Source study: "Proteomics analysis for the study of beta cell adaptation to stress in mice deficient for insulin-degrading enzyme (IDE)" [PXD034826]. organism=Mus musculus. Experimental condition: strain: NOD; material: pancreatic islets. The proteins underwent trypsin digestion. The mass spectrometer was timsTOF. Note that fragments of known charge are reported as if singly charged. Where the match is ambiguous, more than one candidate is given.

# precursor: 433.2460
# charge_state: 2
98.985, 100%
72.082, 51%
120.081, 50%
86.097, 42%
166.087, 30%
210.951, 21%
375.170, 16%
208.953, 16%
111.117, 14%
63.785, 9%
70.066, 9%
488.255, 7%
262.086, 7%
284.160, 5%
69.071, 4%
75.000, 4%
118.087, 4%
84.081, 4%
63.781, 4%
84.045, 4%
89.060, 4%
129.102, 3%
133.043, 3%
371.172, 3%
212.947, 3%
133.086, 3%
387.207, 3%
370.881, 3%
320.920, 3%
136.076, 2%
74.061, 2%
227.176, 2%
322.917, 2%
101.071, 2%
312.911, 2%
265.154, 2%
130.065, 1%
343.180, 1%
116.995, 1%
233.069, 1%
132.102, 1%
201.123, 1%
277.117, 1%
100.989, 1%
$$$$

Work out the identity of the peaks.
ion	m/z
y1 +F	166.09
y2 +V	265.15
b2 +TC[Carbamidomethyl]	262.09
b3 +L	375.17
b4 +L	488.26
a1	74.06
int(LL)	227.18
int(C[Carbamidomethyl]LL)	387.21
imm. V	72.08
imm. L/I	86.10
imm. F	120.08
imm. C(cam)	133.04

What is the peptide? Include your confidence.
  TC[Carbamidomethyl]LLIVF	highly likely

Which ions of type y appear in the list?
y1 and y2.

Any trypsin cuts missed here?
No missed cleavages.

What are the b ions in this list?
b2, b3 and b4.

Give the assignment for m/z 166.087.
m/z: 166.087 | Ion: y1 | Description: the last residue (F), charge 1+